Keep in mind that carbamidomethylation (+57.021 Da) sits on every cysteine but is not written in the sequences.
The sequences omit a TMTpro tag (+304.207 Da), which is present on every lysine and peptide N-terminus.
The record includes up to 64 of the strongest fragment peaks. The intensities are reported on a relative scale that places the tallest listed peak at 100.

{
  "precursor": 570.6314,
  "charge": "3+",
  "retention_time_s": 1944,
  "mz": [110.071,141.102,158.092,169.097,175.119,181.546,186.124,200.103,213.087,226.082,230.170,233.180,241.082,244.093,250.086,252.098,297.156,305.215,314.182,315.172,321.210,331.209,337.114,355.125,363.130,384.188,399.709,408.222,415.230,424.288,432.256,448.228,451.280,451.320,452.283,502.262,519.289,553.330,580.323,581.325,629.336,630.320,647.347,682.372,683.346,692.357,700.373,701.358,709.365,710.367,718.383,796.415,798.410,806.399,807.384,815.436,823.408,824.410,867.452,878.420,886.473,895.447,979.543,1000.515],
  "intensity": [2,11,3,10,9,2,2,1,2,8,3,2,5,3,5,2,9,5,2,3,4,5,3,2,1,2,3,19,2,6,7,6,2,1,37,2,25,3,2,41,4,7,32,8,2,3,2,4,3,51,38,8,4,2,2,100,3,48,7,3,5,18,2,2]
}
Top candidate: FEENAPAQSTGVR, 0.99
Precursor error: +1.1 ppm | Share of listed intensity explained: 91% | Backbone bonds with an ion: 11 of 12 | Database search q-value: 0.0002 | Species: Mus musculus | Neutral mass: 1708.872 Da | Order not shown by the fragments: G11-V12
What each peak is: 141.102 = AP-CO internal, 158.092 = y_1-NH3, 169.097 = AP internal, 175.119 = y_1, 200.103 = AQ internal, 226.082 = EN-H2O internal, 244.093 = EN internal, 297.156 = PAQ internal, 305.215 = whole tag, 314.182 = y_3-NH3, 315.172 = y_6-H2O++, 331.209 = y_3, 384.188 = PAQS internal, 399.709 = y_8-NH3++, 408.222 = y_8++, 415.230 = y_4-NH3, 424.288 = a_1, 432.256 = y_4, 452.283 = b_1, 502.262 = y_5-NH3, 519.289 = y_5, 553.330 = a_2, 581.325 = b_2, 629.336 = y_6-H2O, 630.320 = y_6-NH3, 647.347 = y_6, 682.372 = a_3, 692.357 = b_3-H2O, 700.373 = y_7-H2O, 701.358 = y_7-NH3, 710.367 = b_3, 718.383 = y_7, 796.415 = a_4, 798.410 = y_8-NH3, 806.399 = b_4-H2O, 807.384 = b_4-NH3, 815.436 = y_8, 824.410 = b_4, 867.452 = a_5, 878.420 = b_5-NH3, 886.473 = y_9, 895.447 = b_5, 1000.515 = y_10

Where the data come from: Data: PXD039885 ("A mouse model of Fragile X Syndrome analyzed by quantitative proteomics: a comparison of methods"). The sample under study is from Mus musculus. Sample details: material: cerebellum; tmt mix: wild type and Fmr1 knockout. Protein digestion was performed with trypsin. The spectra come from Orbitrap Eclipse, and fragmentation was by HCD.